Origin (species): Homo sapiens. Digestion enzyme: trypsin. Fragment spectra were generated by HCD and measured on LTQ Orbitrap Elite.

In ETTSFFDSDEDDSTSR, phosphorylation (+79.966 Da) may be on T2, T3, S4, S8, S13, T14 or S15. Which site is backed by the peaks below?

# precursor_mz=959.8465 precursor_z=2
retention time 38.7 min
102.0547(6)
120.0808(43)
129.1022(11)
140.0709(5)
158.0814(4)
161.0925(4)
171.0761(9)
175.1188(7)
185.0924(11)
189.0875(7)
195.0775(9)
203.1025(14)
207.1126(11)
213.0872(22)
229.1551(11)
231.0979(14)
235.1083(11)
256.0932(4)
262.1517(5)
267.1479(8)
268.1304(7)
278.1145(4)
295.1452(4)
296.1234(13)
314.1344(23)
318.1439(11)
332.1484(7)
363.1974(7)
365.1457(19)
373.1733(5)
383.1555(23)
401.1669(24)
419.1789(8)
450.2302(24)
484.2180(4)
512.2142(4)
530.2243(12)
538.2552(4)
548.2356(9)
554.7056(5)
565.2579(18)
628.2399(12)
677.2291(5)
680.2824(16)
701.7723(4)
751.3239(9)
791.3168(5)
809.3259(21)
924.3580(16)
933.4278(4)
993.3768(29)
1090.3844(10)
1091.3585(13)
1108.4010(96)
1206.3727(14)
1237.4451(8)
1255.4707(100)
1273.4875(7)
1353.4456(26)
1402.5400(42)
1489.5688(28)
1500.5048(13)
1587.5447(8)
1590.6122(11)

Site assignment: S8 (ETTSFFDS(+79.97)DEDDSTSR). Evidence: y9 at 1091.3585, y10 at 1206.3727 and y11 at 1353.4456. Fits S8. Does not fit S4. A fit to y9 at 1091.3585, y10 at 1206.3727 and y11 at 1353.4456 is obtained with S8 and not with T3. Ion(s) y4 at 450.2302, y5 at 565.2579 and y7 at 809.3259: match for S8, no match for S13.

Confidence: very strong, 99%
Peaks accounted for: 1255.4707 [y11-H3PO4], 1108.4010 [y10-H3PO4], 120.0808 [immonium F], 1402.5400 [y12-H3PO4], 993.3768 [y9-H3PO4], 1489.5688 [y13-H3PO4], 1353.4456 [y11], 450.2302 [y4], 401.1669 [b4-H2O], 314.1344 [b3-H2O], 213.0872 [b2-H2O], 809.3259 [y7], 565.2579 [y5], 680.2824 [y6], 924.3580 [y8], 1206.3727 [y10], 203.1025 [a2], 231.0979 [b2], 1091.3585 [y9], 1500.5048 [y12], 628.2399 [y11-H3PO4++], 235.1083 [int. SF], 1590.6122 [y14-H3PO4], 207.1126 [int. SF-CO], 171.0761 [int. TS-H2O], 548.2356 [b5-H2O], 267.1479 [int. FF-CO], 1587.5447 [y13], 419.1789 [b4], 175.1188 [y1], 189.0875 [int. TS], 363.1974 [y3], 332.1484 [b3], 102.0547 [a1], 554.7056 [y10-H3PO4++], 262.1517 [y2], 677.2291 [y11++], 791.3168 [y7-H2O], 161.0925 [int. TS-CO], 701.7723 [y12-H3PO4++], 295.1452 [int. FF]